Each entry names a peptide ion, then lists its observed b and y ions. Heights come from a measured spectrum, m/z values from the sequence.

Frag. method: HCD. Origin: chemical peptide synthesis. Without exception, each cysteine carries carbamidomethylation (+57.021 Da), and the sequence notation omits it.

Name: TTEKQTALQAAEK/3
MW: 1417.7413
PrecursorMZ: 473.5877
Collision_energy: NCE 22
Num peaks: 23
147.113 11 y1
203.103 29 b2
273.648 10 y5++
276.155 7 y2
330.190 23 y6++
345.177 21 b6++
347.193 18 y3
365.708 5 y7++
380.695 41 b7++
418.230 47 y4
437.237 14 b8++
501.267 14 b9++
536.785 11 b10++
544.309 9 y10++
546.288 77 y5
572.304 6 b11++
588.299 10 b5
608.830 81 y11++
659.372 100 y6
689.346 18 b6
730.409 18 y7
760.384 47 b7
873.468 12 b8

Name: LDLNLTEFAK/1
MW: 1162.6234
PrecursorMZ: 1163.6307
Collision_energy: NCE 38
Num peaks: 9
147.113 33 y1
218.150 39 y2
229.118 100 b2
342.202 55 b3
365.218 50 y3
456.245 74 b4
494.261 29 y4
569.329 22 b5
595.309 33 y5

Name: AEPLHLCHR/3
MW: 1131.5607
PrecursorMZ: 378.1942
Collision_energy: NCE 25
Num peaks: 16
156.593 1 y2++
175.119 12 y1
201.087 24 b2
236.608 1 y3++
293.150 1 y4++
312.178 4 y2
361.679 65 y5++
418.221 18 y6++
466.748 100 y7++
472.209 14 y3
479.732 1 b8++
531.269 1 y8++
548.283 1 b5
585.293 19 y4
722.352 15 y5
835.436 2 y6

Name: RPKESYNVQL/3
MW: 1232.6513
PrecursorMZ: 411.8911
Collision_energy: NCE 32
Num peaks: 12
132.102 100 y1
254.161 41 b2
299.669 6 b5++
381.201 8 b6++
382.256 12 b3
438.222 56 b7++
487.756 34 b8++
511.299 16 b4
598.331 16 b5
761.394 24 b6
875.437 84 b7
974.505 6 b8

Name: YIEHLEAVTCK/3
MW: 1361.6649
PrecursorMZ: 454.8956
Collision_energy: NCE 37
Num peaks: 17
147.113 34 y1
277.155 5 b2
307.143 82 y2
408.191 100 y3
479.245 34 y8++
507.260 21 y4
543.256 12 b4
543.766 2 y9++
578.297 31 y5
600.308 2 y10++
656.340 4 b5
707.339 33 y6
785.383 4 b6
820.423 31 y7
856.420 3 b7
957.482 4 y8
1086.525 1 y9

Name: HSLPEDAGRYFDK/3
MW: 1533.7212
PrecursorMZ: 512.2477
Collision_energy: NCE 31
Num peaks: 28
147.113 39 y1
218.121 3 b4++
225.098 48 b2
262.140 10 y2
282.642 1 b5++
338.182 32 b3
340.156 2 b6++
393.201 2 y6++
409.208 3 y3
428.719 68 y7++
435.235 2 b4
482.236 4 b9++
486.233 15 y8++
550.754 4 y9++
563.767 3 b10++
564.278 12 b5
572.271 4 y4
599.280 100 y10++
637.302 9 b11++
655.822 36 y11++
679.305 24 b6
694.815 34 b12++
699.338 27 y12++
785.394 9 y6
856.431 9 y7
971.458 13 y8
1100.501 6 y9
1197.553 10 y10

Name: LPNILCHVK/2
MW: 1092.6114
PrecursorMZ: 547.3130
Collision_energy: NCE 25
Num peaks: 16
147.113 9 y1
211.144 5 b2
246.181 2 y2
325.187 7 b3
383.240 1 y3
424.726 2 b7++
438.271 6 b4
442.245 7 y7++
490.771 100 y8++
543.271 6 y4
656.355 15 y5
769.439 5 y6
848.445 2 b7
883.482 15 y7
947.513 6 b8
980.535 6 y8

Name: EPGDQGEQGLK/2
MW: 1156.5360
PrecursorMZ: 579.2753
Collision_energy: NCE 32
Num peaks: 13
147.113 40 y1
227.103 5 b2
260.197 9 y2
317.218 38 y3
380.203 9 y7++
445.277 20 y4
514.754 38 y10++
574.320 8 y5
631.341 100 y6
759.400 24 y7
874.427 11 y8
931.448 29 y9
1011.438 7 b10

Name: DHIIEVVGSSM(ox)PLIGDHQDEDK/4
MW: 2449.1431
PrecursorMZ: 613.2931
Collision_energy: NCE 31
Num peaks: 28
147.113 22 y1
240.134 5 b4++
253.093 34 b2
262.140 10 y2
366.177 40 b3
386.167 5 y6++
391.182 9 y3
403.724 6 b7++
422.870 7 y11+++
432.235 7 b8++
472.191 7 y8++
479.261 26 b4
506.209 5 y4
528.733 10 y9++
585.275 9 y10++
608.304 92 b5
633.802 84 y11++
707.372 100 b6
750.835 8 y13++
771.327 13 y6
794.351 11 y14++
806.441 13 b7
822.862 39 y15++
863.462 8 b8
872.396 6 y16++
943.375 51 y8
1056.459 32 y9
1266.596 42 y11

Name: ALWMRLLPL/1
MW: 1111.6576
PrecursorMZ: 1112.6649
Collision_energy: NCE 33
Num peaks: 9
229.155 19 y2
371.208 62 b3
502.248 22 b4
611.424 11 y5
658.349 100 b5
742.464 9 y6
771.433 51 b6
884.518 94 b7
981.570 12 b8

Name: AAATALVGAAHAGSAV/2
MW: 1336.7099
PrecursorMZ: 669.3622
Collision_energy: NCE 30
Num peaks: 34
118.086 2 y1
143.081 19 b2
189.123 5 y2
214.119 19 b3
276.155 1 y3
315.166 27 b4
333.177 1 y4
342.177 3 y8++
386.203 32 b5
404.214 3 y5
420.222 1 y10++
476.764 1 y11++
499.287 29 b6
512.283 1 y12++
531.788 1 b13++
541.273 23 y6
575.304 1 b14++
598.356 8 b7
612.310 14 y7
655.377 3 b8
683.347 13 y8
726.414 1 b9
740.369 100 y9
797.452 1 b10
839.437 64 y10
934.510 3 b11
952.521 37 y11
1005.548 2 b12
1023.558 20 y12
1062.569 1 b13
1124.606 9 y13
1149.601 2 b14
1195.643 3 y14
1220.638 1 b15